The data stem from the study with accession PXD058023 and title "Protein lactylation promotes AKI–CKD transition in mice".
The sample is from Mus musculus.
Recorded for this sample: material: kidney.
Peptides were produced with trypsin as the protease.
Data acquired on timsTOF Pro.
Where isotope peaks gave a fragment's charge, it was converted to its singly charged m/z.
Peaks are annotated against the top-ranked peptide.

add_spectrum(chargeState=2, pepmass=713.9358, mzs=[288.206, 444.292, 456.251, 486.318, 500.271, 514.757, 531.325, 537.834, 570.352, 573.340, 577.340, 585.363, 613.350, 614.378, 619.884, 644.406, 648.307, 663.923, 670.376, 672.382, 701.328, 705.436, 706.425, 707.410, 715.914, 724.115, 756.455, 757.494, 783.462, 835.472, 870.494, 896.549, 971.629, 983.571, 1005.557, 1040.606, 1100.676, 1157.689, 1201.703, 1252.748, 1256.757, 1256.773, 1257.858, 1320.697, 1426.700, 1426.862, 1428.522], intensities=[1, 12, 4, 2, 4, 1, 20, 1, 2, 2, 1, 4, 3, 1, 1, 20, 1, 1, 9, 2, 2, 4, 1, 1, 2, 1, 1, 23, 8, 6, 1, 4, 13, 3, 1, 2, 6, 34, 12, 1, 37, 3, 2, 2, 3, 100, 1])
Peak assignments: y2 288.206 | y4 444.292 | y5 531.325 | y6 644.406 | y7 757.494 | y8 971.629 | y8^2+ 486.318 | y9 1100.676 | y10 1157.689 | y11 1256.757 | b5 456.251 | b6 670.376 | b7 783.462 | b8 896.549 | b9 983.571 | b10 1040.606 | b12 1252.748 | y10-H2O^2+ 570.352 | y11-H2O^2+ 619.884 | precursor 1426.862 | int VGEK(+86.04) 500.271
ID: AVVGEK(+86.04)ILSGVIR, 0.90
Modified residues: hydroxyisobutyrylation on K6; Chemical formula: C64H115N17O19; Monoisotopic mass: 1425.8555 Da; Error: +1.1 ppm; Protein match: Syntaxin-binding protein 2 (Stxbp2, Q64324); Position in protein: 8-20; Residues whose order the peaks leave open: A1-V2